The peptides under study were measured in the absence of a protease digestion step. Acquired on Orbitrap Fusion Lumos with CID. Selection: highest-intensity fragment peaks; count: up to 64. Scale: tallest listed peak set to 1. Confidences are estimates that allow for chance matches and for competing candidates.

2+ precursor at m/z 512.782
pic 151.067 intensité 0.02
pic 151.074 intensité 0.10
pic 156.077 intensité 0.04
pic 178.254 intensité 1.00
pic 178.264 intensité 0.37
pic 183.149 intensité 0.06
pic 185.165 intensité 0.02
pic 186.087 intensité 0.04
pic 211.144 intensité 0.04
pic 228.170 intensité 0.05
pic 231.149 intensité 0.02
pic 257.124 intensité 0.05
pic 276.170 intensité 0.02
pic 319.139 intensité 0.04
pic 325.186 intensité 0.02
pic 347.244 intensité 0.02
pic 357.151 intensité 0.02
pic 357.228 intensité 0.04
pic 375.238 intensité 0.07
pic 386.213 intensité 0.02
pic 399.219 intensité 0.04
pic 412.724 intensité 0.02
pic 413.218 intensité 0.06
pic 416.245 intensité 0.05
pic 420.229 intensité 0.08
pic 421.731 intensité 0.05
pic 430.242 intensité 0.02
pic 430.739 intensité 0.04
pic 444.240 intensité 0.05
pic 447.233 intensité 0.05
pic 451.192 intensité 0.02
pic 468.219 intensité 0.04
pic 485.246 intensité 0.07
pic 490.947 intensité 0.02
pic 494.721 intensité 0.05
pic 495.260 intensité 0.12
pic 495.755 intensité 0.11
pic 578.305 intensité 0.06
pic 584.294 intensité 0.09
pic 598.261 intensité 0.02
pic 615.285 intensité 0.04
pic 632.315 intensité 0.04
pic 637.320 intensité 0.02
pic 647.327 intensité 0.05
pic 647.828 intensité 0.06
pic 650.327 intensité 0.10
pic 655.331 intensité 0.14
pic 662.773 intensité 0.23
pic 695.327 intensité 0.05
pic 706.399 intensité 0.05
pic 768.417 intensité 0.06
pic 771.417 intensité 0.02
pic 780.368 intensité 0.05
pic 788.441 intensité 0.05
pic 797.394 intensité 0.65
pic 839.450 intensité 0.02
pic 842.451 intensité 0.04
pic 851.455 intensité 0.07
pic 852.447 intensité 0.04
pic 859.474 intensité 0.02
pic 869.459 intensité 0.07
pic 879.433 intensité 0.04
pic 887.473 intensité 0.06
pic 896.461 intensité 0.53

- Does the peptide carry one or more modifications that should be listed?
  The answer is no.

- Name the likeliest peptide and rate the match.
  KVFKNGNAF, probability 99%

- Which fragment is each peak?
  650.327 = y6 | 797.394 = y7 | 896.461 = y8 | 228.170 = b2 | 375.238 = b3 | 788.441 = b7 | 859.474 = b8 | 430.242 = b8(2+) | 780.368 = y7-NH3 | 879.433 = y8-NH3 | 211.144 = b2-NH3 | 357.228 = b3-H2O | 771.417 = b7-NH3 | 386.213 = b7-NH3(2+) | 842.451 = b8-NH3 | 421.731 = b8-NH3(2+) | 347.244 = a3 | 357.151 = NGNA internal
Probably co-isolated: ANALAHKYH, 2+, precursor 512.77. Ions: 156.077 = y1 | 186.087 = b2 | 257.124 = b3 | 319.139 = y2 | 447.233 = y3 | 578.305 = b6 | 584.294 = y4 | 655.331 = y5 | 706.399 = b7 | 768.417 = y6 | 839.450 = y7 | 869.459 = b8